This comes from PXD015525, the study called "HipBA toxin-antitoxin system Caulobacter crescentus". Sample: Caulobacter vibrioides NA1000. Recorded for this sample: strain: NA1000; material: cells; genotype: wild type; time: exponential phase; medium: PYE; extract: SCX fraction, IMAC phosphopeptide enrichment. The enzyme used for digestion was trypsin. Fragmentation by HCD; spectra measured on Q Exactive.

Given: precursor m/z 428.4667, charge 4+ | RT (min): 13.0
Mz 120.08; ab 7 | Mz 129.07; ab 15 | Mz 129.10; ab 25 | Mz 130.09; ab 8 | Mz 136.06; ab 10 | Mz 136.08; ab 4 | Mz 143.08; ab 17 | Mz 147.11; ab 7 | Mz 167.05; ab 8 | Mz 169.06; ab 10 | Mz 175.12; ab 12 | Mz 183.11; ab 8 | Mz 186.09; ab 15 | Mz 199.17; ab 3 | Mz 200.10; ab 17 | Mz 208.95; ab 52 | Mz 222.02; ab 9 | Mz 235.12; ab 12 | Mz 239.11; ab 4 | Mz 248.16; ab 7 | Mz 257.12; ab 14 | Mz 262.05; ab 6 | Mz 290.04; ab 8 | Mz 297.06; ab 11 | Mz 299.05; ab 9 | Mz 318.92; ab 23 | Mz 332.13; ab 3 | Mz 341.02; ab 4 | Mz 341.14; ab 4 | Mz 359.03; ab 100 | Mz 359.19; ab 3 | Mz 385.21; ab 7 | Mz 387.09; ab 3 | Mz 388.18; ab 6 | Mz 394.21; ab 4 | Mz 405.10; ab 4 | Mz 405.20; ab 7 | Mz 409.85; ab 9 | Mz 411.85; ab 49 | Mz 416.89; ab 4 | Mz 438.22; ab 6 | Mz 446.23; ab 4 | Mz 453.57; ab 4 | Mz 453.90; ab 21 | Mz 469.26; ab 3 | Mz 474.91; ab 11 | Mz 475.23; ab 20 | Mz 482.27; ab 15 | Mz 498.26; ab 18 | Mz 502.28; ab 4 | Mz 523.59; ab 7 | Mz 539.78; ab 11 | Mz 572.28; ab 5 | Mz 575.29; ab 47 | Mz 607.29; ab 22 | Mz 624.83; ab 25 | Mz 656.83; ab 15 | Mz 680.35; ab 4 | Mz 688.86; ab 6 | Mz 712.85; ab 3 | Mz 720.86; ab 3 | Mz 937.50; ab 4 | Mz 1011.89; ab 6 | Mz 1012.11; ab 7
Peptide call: AAGAQVAM[+15.9949]HAIGDRGNR
ID confidence: confident, 99%
Lower-ranked matches: none close
Modified residues: oxidation on M8; Elemental formula: C68H115N27O23S; Calculated monoisotopic mass: 1709.8380 Da; Backbone bonds with an ion: 8 of 16; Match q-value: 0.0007; Taxon: Caulobacter vibrioides; Residues whose order the peaks leave open: A7-A10, I11-D13, R14-N16
Matched peaks: 575.29 [y11-CH4SO(2+)], 624.83 [y12-CH4SO(2+)], 607.29 [y11(2+)], 200.10 [b3], 143.08 [b2], 656.83 [y12(2+)], 175.12 [y1], 405.20 [y11(3+)], 523.59 [y15(3+)], 688.86 [y13-CH4SO(2+)], 438.22 [y12(3+)], 394.21 [y7(2+)], 502.28 [y4], 720.86 [y13(2+)]